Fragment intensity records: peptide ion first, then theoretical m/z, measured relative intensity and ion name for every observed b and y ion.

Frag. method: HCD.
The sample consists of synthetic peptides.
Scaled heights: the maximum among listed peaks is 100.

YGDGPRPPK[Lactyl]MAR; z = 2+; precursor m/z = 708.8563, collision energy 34
1. (175.1190 14) = y1
2. (221.0921 2) = b2
3. (246.1561 1) = y2
4. (336.1190 1) = b3
5. (377.1966 2) = y3
6. (386.2127 5) = y6^2+
7. (393.1405 1) = b4
8. (512.7897 2) = y8^2+
9. (520.7616 3) = b9^2+
10. (541.3004 100) = y9^2+
11. (577.3126 1) = y4
12. (598.8138 2) = y10^2+
13. (627.3246 1) = y11^2+
14. (646.2944 7) = b6
15. (674.3654 3) = y5
16. (771.4182 28) = y6
17. (1040.5160 4) = b9
18. (1171.5564 2) = b10
19. (1242.5936 5) = b11

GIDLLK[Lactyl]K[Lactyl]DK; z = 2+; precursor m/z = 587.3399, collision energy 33
1. (147.1128 9) = y1
2. (171.1128 39) = b2
3. (262.1397 12) = y2
4. (286.1397 64) = b3
5. (331.6896 1) = y4^2+
6. (388.2316 7) = y5^2+
7. (399.2238 16) = b4
8. (444.7737 3) = y6^2+
9. (462.2558 57) = y3
10. (502.2871 1) = y7^2+
11. (512.3079 3) = b5
12. (662.3719 92) = y4
13. (712.4240 1) = b6
14. (775.4560 78) = y5
15. (888.5400 37) = y6
16. (1003.5670 100) = y7

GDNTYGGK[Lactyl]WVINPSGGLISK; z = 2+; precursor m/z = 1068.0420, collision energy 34
1. (147.1128 58) = y1
2. (234.1448 42) = y2
3. (347.2289 34) = y3
4. (388.1463 40) = b4
5. (574.3559 20) = y6
6. (758.4407 100) = y8
7. (872.4836 60) = y9
8. (985.5677 49) = y10
9. (1051.4480 24) = b9
10. (1084.6361 30) = y11
11. (1270.7155 36) = y12